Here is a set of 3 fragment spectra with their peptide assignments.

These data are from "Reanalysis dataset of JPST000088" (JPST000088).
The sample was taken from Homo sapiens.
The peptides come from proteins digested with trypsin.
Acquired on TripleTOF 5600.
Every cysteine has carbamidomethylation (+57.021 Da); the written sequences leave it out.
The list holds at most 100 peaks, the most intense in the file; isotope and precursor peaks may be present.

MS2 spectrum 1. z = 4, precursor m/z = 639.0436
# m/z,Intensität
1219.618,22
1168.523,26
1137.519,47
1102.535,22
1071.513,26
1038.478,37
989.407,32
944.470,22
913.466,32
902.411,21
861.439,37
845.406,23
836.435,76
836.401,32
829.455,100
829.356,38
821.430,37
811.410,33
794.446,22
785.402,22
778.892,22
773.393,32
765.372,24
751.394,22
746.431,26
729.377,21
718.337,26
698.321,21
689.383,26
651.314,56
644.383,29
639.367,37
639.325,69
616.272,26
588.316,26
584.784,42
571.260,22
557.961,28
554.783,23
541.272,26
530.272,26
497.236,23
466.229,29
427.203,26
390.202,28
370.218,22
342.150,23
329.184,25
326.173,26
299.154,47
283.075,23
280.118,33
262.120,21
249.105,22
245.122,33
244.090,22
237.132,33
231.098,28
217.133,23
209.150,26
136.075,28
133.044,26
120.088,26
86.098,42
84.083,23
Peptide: NRVPDSCCINVTVGCGINFNEK, probable
Mods: only the fixed ones
Calculated mass: 2552.1570 Da
Mass error: -4.6 ppm
Intensity explained: 21%
Organism: Homo sapiens
Assignments: y3 (390.20), y5 (651.31), y7 (821.43), y9 (1038.48), y10 (1137.52), b3 (370.22), b7 (829.36), b8 (989.41), b6-H2O++ (326.17), immonium K-NH3 (84.08), immonium L/I (86.10), immonium C(cam) (133.04)

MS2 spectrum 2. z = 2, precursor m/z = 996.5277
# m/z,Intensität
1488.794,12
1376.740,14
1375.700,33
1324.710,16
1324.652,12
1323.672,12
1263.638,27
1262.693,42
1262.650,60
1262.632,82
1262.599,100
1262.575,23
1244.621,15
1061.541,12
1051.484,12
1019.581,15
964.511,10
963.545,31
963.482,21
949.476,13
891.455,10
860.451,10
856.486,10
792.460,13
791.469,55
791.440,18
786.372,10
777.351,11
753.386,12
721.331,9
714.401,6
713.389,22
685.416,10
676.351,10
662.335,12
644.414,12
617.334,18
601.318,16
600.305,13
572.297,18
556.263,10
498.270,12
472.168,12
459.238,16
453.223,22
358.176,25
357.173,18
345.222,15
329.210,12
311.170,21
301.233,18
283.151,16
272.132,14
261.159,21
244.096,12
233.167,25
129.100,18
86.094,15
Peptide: FIENLLPSDGDFWIGLR, probable
Mods: none
Calculated mass: 1991.0153 Da
Mass error: +12.8 ppm
Intensity explained: 32%
Organism: Homo sapiens
Assignments: y3 (345.22), y6 (791.47), y11 (1262.63), y12 (1375.70), y13 (1488.79), b2 (261.16), b5 (617.33), y11-H2O (1244.62), b5-NH3 (600.31), b6-NH3 (713.39), a2 (233.17), PSDGD internal (472.17), immonium L/I (86.09), y11 M+1 (1263.64)

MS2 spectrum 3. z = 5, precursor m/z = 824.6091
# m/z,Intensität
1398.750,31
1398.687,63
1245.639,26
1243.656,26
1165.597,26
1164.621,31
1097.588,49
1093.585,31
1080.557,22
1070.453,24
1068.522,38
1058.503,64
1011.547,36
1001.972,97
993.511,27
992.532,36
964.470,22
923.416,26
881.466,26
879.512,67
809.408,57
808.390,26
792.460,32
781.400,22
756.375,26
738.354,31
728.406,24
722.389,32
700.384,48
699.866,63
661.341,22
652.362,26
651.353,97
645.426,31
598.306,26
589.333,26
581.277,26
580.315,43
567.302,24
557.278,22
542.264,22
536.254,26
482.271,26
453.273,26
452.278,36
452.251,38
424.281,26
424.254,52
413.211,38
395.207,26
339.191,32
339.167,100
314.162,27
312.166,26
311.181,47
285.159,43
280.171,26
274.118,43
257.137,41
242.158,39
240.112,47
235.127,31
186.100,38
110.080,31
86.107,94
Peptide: (pyro)-QNLLQAAGNVGQASGELLQQIGESDTDPHFQDALMQLAK, probable
Mods: cyclisation to pyroglutamate on the N-terminus
Calculated mass: 4118.0015 Da
Mass error: +1.9 ppm
Intensity explained: 28%
Organism: Homo sapiens
Assignments: y10 (1164.62), y12 (1398.75), y12++ (699.87), y18++ (1001.97), y19++ (1058.50), b3 (339.17), b4 (452.25), b5 (580.32), b6 (651.35), b7 (722.39), b10 (992.53), y17-H2O++ (964.47), VGQ internal (285.16)